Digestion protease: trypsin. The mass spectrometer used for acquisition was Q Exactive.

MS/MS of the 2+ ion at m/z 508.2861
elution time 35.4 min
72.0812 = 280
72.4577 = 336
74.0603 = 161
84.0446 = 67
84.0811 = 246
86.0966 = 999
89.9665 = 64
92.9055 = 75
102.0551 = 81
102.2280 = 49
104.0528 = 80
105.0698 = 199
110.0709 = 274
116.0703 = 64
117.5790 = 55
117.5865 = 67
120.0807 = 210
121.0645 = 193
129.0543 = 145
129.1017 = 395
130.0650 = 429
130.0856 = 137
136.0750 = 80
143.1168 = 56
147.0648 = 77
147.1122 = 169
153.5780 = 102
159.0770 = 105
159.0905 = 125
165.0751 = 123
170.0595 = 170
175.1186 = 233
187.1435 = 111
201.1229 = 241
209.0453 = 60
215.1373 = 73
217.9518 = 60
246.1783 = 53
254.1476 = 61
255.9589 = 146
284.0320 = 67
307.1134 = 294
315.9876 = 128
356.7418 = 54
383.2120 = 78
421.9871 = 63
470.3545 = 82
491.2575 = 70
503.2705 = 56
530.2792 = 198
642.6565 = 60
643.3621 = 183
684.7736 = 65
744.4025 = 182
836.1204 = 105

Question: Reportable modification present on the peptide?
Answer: None to report.

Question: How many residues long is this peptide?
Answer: Length: 9 residues.

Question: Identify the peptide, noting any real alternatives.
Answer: TGLTLFHAR (prob. 99%)

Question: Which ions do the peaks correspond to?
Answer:
74.06  a1
86.10  Imm-L/I
110.07  Imm-H
120.08  Imm-F
159.08  b2
175.12  y1
254.15  b3-H2O
383.21  y3
530.28  y4
643.36  y5
744.40  y6

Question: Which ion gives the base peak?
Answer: m/z 86.0966 is assigned as Imm-L/I, that is, the immonium ion of leucine or isoleucine.

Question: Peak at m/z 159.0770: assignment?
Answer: The ion at m/z 159.0770 is b2, corresponding to the first 2 residues (TG), charge 1+.

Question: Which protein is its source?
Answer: Uncharacterized protein (NITMOv2_3356, A0A0K2GFL3), residues 584 to 592.

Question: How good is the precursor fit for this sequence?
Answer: The calculated value is m/z 508.2878, and the resulting error is -3.4 ppm.